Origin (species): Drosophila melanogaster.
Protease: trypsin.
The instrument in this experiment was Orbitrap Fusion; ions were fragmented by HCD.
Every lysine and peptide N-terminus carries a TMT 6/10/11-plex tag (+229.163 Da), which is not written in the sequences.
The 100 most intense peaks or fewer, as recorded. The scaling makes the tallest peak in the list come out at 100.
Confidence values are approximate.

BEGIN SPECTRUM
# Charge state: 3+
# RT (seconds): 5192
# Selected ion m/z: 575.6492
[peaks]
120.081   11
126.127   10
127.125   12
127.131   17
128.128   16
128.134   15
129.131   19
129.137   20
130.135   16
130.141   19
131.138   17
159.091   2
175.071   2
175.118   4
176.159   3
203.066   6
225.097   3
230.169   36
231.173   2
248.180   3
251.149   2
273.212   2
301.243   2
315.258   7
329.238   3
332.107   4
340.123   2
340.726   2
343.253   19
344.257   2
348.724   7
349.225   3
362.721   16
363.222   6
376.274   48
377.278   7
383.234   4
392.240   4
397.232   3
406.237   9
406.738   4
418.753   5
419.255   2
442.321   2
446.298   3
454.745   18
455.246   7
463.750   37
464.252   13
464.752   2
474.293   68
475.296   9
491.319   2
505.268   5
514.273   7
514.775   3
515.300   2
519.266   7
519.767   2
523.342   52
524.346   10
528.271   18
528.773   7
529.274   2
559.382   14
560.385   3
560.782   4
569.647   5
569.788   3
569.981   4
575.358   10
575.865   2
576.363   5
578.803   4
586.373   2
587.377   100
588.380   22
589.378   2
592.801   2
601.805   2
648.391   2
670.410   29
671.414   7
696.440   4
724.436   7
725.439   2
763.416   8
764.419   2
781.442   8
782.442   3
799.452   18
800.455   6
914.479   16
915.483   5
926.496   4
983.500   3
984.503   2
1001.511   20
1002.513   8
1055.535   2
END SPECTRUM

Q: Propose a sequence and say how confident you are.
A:
* IMLHSDEFFK	high

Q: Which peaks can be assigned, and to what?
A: 120.081 = immonium F; 126.127 = reporter; 127.125 = reporter; 127.131 = reporter; 128.128 = reporter; 128.134 = reporter; 129.131 = reporter; 129.137 = reporter; 130.135 = reporter; 130.141 = reporter; 131.138 = reporter; 175.071 = int SD-CO; 203.066 = int SD; 225.097 = int HS; 230.169 = tag ion; 231.173 = tag ion 13C; 251.149 = int LH; 315.258 = a1; 332.107 = int SDE; 340.123 = int HSD; 343.253 = b1; 344.257 = b1 13C; 362.721 = b4++; 363.222 = b4++ 13C; 376.274 = y1; 377.278 = y1 13C; 397.232 = b5-H2O++; 406.237 = b5++; 406.738 = b5++ 13C; 446.298 = a2; 454.745 = b6-H2O++; 455.246 = b6-H2O++ 13C; 463.750 = b6++; 464.252 = b6++ 13C; 464.752 = b6++ 13C2; 474.293 = b2; 475.296 = b2 13C; 519.266 = b7-H2O++; 519.767 = b7-H2O++ 13C; 523.342 = y2; 524.346 = y2 13C; 528.271 = b7++; 528.773 = b7++ 13C; 529.274 = b7++ 13C2; 559.382 = a3; 560.385 = a3 13C; 560.782 = y7-H2O++; 569.647 = prec-H2O+++; 569.788 = y7++; 569.981 = prec-H2O+++ 13C; 587.377 = b3; 588.380 = b3 13C; 589.378 = b3 13C2; 592.801 = b8-H2O++; 601.805 = b8++; 670.410 = y3; 671.414 = y3 13C; 696.440 = a4; 724.436 = b4; 725.439 = b4 13C; 781.442 = y4-H2O; 782.442 = y4-H2O 13C; 799.452 = y4; 800.455 = y4 13C; 914.479 = y5; 915.483 = y5 13C; 926.496 = b6; 983.500 = y6-H2O; 984.503 = y6-H2O 13C; 1001.511 = y6; 1002.513 = y6 13C; 1055.535 = b7